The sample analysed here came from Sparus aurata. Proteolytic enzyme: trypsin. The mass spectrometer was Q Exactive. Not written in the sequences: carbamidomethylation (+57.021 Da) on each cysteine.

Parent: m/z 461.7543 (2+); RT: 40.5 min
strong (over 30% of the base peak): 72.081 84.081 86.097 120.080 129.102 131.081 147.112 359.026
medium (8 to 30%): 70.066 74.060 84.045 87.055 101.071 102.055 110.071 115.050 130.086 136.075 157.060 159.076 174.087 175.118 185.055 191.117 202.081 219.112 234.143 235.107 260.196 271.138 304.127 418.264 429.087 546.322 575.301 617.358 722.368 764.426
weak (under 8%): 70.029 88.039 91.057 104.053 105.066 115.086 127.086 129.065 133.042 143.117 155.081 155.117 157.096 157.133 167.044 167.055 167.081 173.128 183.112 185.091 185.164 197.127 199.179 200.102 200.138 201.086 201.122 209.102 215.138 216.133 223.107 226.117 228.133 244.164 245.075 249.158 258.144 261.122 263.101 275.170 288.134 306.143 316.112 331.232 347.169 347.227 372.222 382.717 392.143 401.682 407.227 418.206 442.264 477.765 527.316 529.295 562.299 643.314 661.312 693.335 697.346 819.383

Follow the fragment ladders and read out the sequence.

The precursor, m/z 461.7543 with charge state 2+, has neutral mass 921.494 Da.

With water plus a proton (19.018) as the starting point, the y ladder from the C-terminus reads:
y1 147.112: +128.094 = K
y2 234.143: +87.031 = S
y3 347.227: +113.084 = L/I
y4 418.264: +71.037 = A
y5 546.322: +128.058 = Q
y6 617.358: +71.036 = A
y7 764.426: +147.068 = F
Remaining mass between the last y ion and MH+: 158.08 = tentatively A + S, or G + T, order unknown

The b series goes from the N-terminus, and its starting value is a proton (1.007):
b2 159.076: +158.069 = tentatively A + S, or G + T, order unknown
b3 306.143: +147.067 = F

Sequence with mass gaps: {158.069}FAQALSK. L = Leu or Ile.

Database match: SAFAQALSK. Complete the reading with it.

- SA: calculated 158.069, observed 158.069
Calculated mass 921.492 Da; observed 921.494 Da.

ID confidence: 99%
What each peak is: 84.045 immonium Q-NH3; 84.081 immonium K-NH3; 86.097 immonium L/I; 101.071 immonium Q; 120.080 immonium F; 129.102 y1-H2O; 130.086 y1-NH3; 131.081 a2; 147.112 y1; 159.076 b2; 201.122 y4-NH3 2+; 216.133 y2-H2O; 234.143 y2; 271.138 int AQA; 288.134 b3-H2O; 306.143 b3; 347.169 int FAQ; 347.227 y3; 382.717 y7 2+; 418.206 int AFAQ; 418.264 y4; 529.295 y5-NH3; 546.322 y5; 617.358 y6; 764.426 y7